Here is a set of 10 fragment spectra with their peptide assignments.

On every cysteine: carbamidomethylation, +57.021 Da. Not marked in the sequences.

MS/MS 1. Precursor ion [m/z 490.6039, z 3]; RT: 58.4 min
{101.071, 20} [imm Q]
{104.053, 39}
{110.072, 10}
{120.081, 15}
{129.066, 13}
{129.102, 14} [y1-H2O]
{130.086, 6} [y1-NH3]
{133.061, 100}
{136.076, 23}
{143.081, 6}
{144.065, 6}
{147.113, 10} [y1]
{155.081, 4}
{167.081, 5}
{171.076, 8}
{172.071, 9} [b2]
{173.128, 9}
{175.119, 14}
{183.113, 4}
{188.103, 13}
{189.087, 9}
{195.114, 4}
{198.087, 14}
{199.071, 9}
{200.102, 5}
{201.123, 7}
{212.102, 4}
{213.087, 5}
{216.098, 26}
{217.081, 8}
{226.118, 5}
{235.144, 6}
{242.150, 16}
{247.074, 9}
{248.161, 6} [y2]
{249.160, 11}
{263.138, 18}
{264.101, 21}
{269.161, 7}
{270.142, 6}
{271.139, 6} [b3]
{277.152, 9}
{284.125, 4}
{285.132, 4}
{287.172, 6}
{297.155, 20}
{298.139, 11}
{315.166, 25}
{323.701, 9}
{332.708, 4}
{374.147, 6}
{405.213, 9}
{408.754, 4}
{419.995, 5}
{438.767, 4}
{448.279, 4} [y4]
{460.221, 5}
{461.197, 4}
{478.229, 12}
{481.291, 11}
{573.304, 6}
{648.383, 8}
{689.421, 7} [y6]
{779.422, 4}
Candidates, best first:
1. GNVQPDAVLQTVTK, 90%
Bond coverage: 6 of 13; Neutral mass: 1468.790 Da; Stretches of unproven order: G1-N2, Q4-V8, L9-Q10, T11-V12

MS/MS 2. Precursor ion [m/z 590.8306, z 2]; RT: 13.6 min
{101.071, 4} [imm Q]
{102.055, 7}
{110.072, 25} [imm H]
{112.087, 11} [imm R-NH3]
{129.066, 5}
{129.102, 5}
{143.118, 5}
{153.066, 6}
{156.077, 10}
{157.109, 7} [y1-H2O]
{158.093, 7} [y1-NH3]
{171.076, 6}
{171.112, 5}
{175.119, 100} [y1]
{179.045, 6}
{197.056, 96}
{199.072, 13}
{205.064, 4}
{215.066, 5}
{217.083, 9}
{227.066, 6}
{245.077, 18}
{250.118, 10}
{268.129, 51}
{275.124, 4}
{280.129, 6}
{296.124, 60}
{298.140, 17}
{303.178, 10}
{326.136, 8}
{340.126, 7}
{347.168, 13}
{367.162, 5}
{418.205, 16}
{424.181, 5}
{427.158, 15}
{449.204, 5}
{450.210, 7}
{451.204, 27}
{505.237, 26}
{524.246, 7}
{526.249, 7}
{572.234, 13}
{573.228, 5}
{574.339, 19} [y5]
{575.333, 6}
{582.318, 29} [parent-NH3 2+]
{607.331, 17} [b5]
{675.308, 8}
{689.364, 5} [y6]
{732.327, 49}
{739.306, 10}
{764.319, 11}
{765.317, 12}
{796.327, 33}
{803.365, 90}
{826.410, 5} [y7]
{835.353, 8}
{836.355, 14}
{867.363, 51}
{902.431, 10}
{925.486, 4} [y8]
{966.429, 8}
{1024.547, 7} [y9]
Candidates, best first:
1. RVVHDLAQSR, 99%
Bond coverage: 6 of 9; Neutral mass: 1179.647 Da; Stretches of unproven order: L6-S9

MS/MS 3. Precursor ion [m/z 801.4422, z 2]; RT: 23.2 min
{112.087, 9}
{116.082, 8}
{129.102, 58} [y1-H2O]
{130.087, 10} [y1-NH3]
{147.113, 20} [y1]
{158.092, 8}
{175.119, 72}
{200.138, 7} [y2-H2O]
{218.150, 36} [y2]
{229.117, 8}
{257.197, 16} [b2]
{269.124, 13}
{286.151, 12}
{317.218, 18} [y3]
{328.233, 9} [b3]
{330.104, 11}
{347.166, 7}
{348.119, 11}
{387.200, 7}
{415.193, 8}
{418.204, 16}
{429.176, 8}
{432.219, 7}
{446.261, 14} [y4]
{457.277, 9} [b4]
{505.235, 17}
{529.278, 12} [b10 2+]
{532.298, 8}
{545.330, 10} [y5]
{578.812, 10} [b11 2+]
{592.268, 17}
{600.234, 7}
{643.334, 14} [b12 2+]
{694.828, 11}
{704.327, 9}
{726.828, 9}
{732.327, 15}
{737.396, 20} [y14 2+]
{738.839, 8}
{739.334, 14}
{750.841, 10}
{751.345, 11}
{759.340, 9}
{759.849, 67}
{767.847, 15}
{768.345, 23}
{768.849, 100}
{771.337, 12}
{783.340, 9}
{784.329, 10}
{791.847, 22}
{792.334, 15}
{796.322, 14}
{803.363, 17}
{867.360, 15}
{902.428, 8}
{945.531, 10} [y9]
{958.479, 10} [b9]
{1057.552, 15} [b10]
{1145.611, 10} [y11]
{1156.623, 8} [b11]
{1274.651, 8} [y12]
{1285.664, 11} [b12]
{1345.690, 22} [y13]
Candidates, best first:
1. KKAEAETEAVVEVAK, 99%
Bond coverage: 11 of 14; Neutral mass: 1600.870 Da; Stretches of unproven order: A5-E6, T7-A9

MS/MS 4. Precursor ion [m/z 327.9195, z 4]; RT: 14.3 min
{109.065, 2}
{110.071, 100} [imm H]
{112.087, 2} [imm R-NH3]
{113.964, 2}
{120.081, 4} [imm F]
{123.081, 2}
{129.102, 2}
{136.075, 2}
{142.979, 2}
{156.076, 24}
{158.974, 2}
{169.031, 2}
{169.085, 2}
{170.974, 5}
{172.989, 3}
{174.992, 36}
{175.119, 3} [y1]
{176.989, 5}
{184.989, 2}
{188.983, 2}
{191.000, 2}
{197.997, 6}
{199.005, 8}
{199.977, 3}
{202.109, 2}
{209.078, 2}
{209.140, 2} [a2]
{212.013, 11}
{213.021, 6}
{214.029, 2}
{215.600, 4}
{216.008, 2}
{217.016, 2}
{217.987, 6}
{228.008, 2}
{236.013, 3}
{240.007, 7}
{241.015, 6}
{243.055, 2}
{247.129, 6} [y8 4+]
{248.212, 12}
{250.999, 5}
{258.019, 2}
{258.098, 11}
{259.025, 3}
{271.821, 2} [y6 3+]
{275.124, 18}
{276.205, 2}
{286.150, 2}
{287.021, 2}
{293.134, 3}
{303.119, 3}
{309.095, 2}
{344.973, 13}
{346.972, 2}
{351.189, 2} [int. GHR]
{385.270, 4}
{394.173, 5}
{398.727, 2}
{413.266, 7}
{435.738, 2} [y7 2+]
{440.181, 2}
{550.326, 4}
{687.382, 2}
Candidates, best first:
1. HVSDGHRPTFR, 90%
Bond coverage: 4 of 10; From protein: Serine/threonine-protein kinase VIK (VIK, Q9XI87); Neutral mass: 1307.649 Da; Stretches of unproven order: H1-S3, H6-F10

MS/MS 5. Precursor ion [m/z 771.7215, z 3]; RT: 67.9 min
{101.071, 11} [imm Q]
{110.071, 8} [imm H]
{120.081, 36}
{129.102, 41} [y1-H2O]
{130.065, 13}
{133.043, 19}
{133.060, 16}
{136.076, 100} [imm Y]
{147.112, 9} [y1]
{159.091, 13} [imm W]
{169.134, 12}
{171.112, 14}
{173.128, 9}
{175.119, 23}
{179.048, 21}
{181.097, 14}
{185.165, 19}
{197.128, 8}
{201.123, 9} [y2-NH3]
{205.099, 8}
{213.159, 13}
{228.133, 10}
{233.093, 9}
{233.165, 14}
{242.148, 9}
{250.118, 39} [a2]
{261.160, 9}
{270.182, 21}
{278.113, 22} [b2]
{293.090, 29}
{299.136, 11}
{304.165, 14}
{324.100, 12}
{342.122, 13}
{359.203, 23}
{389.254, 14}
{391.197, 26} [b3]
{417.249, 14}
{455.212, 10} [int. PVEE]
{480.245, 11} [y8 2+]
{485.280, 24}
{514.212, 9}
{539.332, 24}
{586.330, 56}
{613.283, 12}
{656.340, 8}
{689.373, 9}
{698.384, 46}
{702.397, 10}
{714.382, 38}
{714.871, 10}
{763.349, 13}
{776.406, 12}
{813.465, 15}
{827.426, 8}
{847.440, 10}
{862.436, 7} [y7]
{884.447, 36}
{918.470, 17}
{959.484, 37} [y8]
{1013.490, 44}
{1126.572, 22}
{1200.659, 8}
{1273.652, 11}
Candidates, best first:
1. NYLVQAGHSPSSIPVEEWTAK, 90%
Bond coverage: 5 of 20; Neutral mass: 2312.143 Da; Stretches of unproven order: N1-Y2, V4-I13, V15-A20

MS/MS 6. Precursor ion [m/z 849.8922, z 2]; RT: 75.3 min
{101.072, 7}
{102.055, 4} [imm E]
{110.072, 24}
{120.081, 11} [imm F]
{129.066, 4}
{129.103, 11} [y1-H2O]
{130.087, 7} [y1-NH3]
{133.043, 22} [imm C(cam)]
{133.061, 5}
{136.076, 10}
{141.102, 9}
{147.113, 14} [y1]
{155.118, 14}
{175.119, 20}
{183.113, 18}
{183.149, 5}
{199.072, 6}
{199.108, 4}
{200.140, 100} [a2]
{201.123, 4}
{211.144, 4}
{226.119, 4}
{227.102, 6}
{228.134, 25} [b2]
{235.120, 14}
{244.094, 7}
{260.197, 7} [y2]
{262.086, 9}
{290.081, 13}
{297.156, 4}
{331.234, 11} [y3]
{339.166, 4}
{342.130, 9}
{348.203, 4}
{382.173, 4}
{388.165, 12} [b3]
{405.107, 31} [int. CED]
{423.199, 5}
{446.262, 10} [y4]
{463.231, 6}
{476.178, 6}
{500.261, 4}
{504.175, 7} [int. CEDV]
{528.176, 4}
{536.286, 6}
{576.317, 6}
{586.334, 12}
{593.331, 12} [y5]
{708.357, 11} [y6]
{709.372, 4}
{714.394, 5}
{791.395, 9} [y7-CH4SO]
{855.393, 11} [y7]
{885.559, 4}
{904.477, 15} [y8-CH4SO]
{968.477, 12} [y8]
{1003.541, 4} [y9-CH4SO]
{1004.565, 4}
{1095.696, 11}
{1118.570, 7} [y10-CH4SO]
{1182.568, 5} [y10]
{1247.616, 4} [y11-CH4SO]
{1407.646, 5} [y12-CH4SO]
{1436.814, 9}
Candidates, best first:
1. NICEDVLM(ox)DFDALK, 99%
Bond coverage: 11 of 13; From protein: NADH dehydrogenase [ubiquinone] flavoprotein 1, mitochondrial (At5g08530, Q9FNN5); Neutral mass: 1697.770 Da; Stretches of unproven order: N1-I2, D5-V6

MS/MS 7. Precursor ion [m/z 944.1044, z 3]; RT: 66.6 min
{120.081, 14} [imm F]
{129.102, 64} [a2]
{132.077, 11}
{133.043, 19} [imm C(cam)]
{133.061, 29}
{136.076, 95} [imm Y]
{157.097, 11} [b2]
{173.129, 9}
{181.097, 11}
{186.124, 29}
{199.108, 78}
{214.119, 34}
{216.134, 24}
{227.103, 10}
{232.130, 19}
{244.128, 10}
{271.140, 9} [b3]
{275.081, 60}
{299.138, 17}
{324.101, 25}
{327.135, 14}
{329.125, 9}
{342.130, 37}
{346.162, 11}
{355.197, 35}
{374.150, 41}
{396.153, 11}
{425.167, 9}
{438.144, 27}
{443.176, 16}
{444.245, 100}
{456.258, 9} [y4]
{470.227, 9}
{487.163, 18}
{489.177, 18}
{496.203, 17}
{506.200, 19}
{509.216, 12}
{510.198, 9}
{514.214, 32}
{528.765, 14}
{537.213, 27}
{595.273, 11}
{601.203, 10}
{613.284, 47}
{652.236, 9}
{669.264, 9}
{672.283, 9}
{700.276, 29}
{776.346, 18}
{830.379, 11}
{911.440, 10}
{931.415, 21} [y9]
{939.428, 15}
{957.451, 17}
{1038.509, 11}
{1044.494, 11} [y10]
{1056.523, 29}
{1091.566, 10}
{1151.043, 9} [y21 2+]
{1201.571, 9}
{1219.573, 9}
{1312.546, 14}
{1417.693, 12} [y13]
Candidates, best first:
1. GVNCVDYFTGGDKPYLITGSDDHTAK, 90%
Bond coverage: 7 of 25; Neutral mass: 2829.291 Da; Stretches of unproven order: G1-V2, C4-V5, D6-K13, P14-L16, T18-D22, H23-K26

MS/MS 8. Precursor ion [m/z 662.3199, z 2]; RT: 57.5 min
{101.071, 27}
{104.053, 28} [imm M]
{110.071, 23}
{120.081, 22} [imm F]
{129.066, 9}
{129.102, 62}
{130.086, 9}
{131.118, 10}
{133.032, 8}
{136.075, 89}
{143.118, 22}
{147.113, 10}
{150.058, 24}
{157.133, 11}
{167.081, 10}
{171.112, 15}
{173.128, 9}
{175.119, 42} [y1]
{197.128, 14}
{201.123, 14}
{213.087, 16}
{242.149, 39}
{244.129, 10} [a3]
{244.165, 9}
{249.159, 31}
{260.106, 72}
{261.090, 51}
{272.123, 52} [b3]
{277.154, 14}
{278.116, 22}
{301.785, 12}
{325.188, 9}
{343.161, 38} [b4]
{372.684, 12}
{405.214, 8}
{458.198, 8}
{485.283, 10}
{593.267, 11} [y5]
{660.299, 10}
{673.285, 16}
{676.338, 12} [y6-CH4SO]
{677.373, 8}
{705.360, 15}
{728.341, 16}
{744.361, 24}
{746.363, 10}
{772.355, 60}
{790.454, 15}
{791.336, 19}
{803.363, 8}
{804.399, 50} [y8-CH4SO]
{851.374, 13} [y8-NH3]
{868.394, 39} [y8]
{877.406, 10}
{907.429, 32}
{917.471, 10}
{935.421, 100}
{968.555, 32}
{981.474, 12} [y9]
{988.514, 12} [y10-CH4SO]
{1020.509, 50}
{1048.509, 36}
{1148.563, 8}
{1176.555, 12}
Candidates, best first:
1. DGVAIGAFAAM(ox)ER, 90%
Bond coverage: 5 of 12; Neutral mass: 1322.625 Da; Stretches of unproven order: D1-V3, G6-F8, A9-E12

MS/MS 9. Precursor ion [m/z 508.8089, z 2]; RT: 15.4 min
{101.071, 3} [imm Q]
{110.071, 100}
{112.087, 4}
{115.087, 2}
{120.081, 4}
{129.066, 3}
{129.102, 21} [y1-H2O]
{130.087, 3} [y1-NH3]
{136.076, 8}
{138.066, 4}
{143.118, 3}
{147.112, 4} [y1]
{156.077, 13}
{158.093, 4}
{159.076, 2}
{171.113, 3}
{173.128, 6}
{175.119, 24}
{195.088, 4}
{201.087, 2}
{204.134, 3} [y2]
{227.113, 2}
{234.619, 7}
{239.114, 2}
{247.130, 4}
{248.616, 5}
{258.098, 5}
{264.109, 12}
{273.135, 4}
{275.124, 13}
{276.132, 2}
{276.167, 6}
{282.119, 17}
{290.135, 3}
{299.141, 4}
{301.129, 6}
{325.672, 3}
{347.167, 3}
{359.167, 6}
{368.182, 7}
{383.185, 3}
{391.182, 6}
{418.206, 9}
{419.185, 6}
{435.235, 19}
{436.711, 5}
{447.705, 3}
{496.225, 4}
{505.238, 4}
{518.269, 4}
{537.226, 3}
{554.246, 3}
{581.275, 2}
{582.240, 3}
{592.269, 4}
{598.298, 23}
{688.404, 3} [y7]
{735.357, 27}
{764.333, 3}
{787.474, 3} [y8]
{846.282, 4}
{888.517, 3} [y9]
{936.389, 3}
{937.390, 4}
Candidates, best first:
1. KTVTIQAAGK, 90%
Bond coverage: 5 of 9; Neutral mass: 1015.603 Da; Stretches of unproven order: T4-A8

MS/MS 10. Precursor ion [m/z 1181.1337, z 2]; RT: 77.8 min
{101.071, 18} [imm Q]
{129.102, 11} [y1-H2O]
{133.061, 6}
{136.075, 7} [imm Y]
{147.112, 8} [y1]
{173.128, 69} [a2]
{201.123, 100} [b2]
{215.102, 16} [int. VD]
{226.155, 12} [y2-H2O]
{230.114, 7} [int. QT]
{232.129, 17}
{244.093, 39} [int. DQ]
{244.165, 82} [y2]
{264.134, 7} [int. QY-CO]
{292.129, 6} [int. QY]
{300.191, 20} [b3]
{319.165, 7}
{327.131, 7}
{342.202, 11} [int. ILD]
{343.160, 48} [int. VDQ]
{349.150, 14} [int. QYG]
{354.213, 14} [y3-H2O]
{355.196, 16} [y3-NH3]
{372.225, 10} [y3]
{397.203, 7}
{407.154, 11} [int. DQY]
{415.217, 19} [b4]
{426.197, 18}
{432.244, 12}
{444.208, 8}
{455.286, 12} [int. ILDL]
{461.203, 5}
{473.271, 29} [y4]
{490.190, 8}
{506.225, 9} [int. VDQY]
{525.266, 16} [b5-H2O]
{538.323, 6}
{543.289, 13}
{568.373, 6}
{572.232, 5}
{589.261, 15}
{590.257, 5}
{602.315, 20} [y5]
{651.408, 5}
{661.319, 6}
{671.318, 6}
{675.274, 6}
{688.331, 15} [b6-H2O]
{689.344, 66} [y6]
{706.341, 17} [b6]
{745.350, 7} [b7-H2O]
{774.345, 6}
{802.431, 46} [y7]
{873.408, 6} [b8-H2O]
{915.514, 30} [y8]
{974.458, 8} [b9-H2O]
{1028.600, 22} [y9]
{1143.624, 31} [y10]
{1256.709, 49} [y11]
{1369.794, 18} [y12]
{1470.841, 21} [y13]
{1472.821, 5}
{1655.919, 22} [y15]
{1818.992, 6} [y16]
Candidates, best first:
1. TVVDQYGQTILDLLLSETQPK, 99%
Bond coverage: 18 of 20; Neutral mass: 2360.253 Da; Stretches of unproven order: T1-V2, G7-Q8

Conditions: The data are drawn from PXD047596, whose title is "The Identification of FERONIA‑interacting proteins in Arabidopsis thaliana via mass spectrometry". Organism of origin: Arabidopsis thaliana. The digesting enzyme was trypsin. Instrument: Q Exactive HF-X; fragmentation: HCD.